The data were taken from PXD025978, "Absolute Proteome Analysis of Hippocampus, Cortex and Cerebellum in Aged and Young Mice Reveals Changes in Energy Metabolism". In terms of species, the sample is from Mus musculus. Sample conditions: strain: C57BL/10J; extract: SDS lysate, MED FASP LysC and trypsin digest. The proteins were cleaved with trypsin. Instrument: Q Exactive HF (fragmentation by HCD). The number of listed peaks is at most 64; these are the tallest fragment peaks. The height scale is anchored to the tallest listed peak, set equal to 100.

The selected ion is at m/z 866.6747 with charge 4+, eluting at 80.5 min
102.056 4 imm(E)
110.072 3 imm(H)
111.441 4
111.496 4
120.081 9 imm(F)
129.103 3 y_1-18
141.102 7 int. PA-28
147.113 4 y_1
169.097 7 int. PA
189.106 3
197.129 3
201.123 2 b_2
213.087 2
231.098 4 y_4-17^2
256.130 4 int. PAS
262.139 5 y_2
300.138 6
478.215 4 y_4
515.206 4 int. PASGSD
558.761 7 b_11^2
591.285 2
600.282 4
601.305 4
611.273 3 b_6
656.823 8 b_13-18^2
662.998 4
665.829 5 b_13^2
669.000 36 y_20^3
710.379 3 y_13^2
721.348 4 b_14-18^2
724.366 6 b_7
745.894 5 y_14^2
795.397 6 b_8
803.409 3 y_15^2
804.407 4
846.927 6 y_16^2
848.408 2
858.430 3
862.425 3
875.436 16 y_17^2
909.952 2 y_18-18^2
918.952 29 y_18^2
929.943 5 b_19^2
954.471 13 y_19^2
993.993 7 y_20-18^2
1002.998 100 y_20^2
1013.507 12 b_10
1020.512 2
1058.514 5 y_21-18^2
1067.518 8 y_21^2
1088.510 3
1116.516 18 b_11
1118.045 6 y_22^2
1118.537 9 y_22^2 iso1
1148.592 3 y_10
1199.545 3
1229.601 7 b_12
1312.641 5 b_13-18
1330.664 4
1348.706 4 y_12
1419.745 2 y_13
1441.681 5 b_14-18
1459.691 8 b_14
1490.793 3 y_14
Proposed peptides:
1. LSSGEHIAAFCLTEPASGSDAASIQTRATLSEDK [99%]
PTMs: none; Calculated monoisotopic mass: 3462.6573 Da; Error: +3.6 ppm; Share of listed intensity explained: 87%; Protein match: Complex I assembly factor ACAD9, mitochondrial (Acad9, Q8JZN5); Protein positions: 173-206; Measured neutral mass: 3462.670 Da; Residues whose order the peaks leave open: L1-S2, S3-H6, A9-F10, S23-I24, Q25-L30, S31-E32